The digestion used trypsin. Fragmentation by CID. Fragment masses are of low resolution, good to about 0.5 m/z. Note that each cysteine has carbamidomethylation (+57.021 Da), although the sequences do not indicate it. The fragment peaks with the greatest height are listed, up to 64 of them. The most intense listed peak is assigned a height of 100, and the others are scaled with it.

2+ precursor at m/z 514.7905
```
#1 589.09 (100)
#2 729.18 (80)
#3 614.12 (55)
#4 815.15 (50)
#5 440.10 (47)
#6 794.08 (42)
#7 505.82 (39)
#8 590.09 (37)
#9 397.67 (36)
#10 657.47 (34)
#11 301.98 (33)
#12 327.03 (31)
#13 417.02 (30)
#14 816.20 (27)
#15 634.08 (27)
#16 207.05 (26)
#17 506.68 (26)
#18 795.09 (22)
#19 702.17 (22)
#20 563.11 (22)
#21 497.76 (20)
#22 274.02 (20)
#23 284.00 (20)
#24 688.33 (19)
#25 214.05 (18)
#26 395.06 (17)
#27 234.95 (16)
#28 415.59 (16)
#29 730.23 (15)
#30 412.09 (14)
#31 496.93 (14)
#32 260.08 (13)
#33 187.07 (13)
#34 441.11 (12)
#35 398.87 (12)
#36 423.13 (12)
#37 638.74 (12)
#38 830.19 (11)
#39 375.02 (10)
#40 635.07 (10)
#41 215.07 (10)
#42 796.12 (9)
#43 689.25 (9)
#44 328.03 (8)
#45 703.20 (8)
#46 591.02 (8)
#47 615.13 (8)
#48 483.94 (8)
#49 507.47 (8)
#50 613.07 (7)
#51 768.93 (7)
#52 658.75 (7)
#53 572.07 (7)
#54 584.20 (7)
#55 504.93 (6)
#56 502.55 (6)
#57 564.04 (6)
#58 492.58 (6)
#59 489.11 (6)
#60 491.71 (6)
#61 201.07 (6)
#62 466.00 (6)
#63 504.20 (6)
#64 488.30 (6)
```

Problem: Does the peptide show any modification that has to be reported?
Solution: No modifications to list.

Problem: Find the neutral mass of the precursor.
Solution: Multiplying (m/z − 1.00728) by 2 gives a neutral mass of 1027.566 Da.

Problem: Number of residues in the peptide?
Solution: 9 residues.

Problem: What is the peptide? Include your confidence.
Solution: VNLLPTSER 95%

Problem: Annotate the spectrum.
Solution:
589.09	y5
702.17	y6
815.15	y7
214.05	b2
327.03	b3
440.10	b4
572.07	y5-NH3
423.13	b4-NH3
412.09	a4
505.82	prec-H2O 2+
441.11	b4 isotope
590.09	y5 isotope
703.20	y6 isotope
816.20	y7 isotope

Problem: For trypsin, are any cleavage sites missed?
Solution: None were missed.

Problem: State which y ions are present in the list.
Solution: y5, y6 and y7.

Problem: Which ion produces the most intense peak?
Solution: m/z 589.09 is due to y5, that is, the last 5 residues (PTSER), charge 1+.